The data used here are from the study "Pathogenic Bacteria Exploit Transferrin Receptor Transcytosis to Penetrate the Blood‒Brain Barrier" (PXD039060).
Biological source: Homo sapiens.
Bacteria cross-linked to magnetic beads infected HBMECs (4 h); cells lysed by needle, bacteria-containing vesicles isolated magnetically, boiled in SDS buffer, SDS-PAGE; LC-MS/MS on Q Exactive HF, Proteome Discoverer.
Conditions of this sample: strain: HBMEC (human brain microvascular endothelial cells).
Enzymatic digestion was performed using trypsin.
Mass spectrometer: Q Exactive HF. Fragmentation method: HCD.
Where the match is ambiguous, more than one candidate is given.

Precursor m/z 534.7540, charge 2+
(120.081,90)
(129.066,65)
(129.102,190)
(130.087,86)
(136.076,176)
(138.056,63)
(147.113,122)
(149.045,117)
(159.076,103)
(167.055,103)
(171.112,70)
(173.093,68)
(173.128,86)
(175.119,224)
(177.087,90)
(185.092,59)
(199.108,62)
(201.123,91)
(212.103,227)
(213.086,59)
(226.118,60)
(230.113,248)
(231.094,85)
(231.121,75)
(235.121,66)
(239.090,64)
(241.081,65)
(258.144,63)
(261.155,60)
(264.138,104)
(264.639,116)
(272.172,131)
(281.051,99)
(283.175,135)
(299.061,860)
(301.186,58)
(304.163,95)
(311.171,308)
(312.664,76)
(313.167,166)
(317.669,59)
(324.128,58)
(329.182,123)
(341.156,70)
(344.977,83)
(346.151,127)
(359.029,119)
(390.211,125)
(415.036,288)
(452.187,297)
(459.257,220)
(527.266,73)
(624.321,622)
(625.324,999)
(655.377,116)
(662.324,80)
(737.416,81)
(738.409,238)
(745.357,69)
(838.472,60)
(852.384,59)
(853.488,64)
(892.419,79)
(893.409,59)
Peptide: ADHQPLTEAS
Match probability: 65%
Also possible: anything else (confidence 35%)
Labelled peaks: y2 177.087, b3 324.128, b4 452.187, b6 662.324, b8 892.419, b7-H2O 745.357, a2 159.076